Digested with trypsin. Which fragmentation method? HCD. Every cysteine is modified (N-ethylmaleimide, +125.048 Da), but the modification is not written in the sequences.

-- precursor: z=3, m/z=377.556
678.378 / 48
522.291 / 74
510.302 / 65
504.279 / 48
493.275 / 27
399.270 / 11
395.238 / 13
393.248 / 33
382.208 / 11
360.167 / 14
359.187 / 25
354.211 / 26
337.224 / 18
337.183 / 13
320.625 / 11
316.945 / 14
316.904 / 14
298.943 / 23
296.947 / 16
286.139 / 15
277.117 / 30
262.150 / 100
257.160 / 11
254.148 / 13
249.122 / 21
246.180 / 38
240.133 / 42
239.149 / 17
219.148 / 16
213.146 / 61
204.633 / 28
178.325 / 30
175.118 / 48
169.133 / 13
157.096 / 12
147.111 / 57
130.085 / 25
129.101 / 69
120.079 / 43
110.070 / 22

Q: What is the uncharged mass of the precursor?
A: The neutral mass is 1129.646 Da, from (m/z − 1.00728) × 3.

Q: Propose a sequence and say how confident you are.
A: KQPVGVEFVK
How sure: firm, 99%

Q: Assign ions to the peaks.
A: y4 522.291; y1-H2O 129.101; b5 510.302; y1 147.111; y6 678.378; y4-H2O 504.279; b2-H2O++ 120.079; b2-NH3 240.133; y2 246.180; y3 393.248; int EF 277.117; b5-NH3 493.275; b3 354.211; y1-NH3 130.085; int EF-CO 249.122; b2-H2O 239.149; int GVE 286.139; b3-NH3 337.183; int PVG 254.148; int VG 157.096; b2 257.160; int QPVG 382.208